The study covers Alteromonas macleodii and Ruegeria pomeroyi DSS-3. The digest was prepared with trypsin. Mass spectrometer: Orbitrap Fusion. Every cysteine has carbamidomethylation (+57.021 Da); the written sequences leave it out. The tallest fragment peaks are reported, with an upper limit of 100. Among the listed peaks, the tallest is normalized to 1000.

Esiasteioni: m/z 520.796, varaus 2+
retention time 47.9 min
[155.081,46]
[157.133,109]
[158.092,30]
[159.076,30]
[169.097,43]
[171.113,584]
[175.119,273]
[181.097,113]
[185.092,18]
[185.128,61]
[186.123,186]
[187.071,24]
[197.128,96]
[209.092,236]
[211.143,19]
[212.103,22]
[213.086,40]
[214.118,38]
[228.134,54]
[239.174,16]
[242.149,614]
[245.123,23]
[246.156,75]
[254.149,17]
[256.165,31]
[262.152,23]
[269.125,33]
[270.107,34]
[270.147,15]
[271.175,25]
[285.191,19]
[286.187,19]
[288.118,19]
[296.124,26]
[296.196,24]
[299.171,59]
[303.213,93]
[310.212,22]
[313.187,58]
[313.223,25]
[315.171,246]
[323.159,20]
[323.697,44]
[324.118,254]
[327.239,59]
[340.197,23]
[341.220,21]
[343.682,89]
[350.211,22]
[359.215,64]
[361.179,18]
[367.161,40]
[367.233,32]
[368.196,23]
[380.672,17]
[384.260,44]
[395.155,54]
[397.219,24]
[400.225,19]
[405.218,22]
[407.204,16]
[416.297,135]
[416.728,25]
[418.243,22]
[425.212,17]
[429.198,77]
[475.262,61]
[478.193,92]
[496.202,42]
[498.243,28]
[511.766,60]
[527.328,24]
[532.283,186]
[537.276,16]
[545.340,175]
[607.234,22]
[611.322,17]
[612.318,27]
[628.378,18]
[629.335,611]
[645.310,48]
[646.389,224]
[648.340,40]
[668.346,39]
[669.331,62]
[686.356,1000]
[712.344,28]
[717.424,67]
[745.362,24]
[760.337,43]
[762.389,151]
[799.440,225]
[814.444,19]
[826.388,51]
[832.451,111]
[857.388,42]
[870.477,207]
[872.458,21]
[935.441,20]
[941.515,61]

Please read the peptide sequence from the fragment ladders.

The neutral mass of the precursor (m/z 520.796, 2+) is 1039.577 Da.

Reading from the C-terminal end, the y series starts at water plus a proton (19.018):
y1 175.119: +156.101 = R
y2 262.152: +87.033 = S
y? 418.243: +156.091 = tentatively R, or G + V, order unknown
y? 475.262: +57.019 = G
y? 532.283: +57.021 = G
y? 629.335: +97.052 = P
y? 686.356: +57.021 = G
y? 799.440: +113.084 = L/I
y? 870.477: +71.037 = A
y? 941.515: +71.038 = A
Spacing between the final y ion and MH+: 99.07 = V

In the b series, reading runs from the N-terminus and begins at a proton (1.007):
b2 171.113: +170.106 = tentatively A + V, or G + L/I, order unknown
b3 242.149: +71.036 = A

Partial sequence: VAALGPGG<gap 156.091>SR. L is written for L/I.

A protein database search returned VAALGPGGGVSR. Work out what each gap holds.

156.091: GV, 156.090 by calculation
Its calculated mass is 1039.577 Da, and the precursor gives 1039.577.

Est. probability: 99%
Fragment annotation: 155.081 internal-GP, 157.133 internal-AL-CO, 158.092 y(1)-NH3, 171.113 b(2), 175.119 y(1), 185.128 internal-AL, 212.103 internal-GPG, 214.118 internal-GGV, 242.149 b(3), 245.123 y(2)-NH3, 256.165 internal-AAL, 262.152 y(2), 269.125 internal-GPGG, 313.187 internal-AALG, 315.171 y(7)²⁺, 343.682 y(8)²⁺, 400.225 y(9)²⁺, 418.243 y(4), 475.262 y(5), 532.283 y(6), 611.322 y(7)-H2O, 629.335 y(7), 668.346 y(8)-H2O, 669.331 y(8)-NH3, 686.356 y(8), 799.440 y(9), 870.477 y(10), 941.515 y(11)